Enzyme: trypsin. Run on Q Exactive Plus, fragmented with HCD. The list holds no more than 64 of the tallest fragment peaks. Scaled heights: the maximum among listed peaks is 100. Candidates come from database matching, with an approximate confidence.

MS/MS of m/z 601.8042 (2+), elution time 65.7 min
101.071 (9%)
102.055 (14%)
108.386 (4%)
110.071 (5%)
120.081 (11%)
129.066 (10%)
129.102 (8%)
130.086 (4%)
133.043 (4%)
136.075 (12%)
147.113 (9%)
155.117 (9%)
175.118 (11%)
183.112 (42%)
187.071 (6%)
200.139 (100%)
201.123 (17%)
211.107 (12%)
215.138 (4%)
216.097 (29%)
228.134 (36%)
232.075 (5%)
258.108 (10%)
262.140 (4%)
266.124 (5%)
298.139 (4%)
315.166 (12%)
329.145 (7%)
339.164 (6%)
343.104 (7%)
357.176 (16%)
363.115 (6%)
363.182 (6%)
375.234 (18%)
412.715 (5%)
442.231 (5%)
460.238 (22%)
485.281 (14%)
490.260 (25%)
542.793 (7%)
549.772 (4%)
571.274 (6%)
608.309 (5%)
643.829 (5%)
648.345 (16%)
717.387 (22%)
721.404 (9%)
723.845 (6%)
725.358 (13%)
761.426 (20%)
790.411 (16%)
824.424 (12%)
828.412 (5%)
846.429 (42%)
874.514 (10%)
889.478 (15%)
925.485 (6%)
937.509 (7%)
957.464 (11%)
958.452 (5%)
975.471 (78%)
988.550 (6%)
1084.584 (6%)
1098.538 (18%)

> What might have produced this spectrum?
NLEENIDSLR [very high, 99%]

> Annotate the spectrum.
y1 (175.118) | y3 (375.234) | y4 (490.260) | y6 (717.387) | y7 (846.429) | y8 (975.471) | b2 (228.134) | b3 (357.176) | y7-H2O (828.412) | y8-H2O (957.464) | y8-NH3 (958.452) | b2-NH3 (211.107) | b3-H2O (339.164) | a2 (200.139) | int. SL-H2O (183.112) | int. SL (201.123) | immonium E (102.055)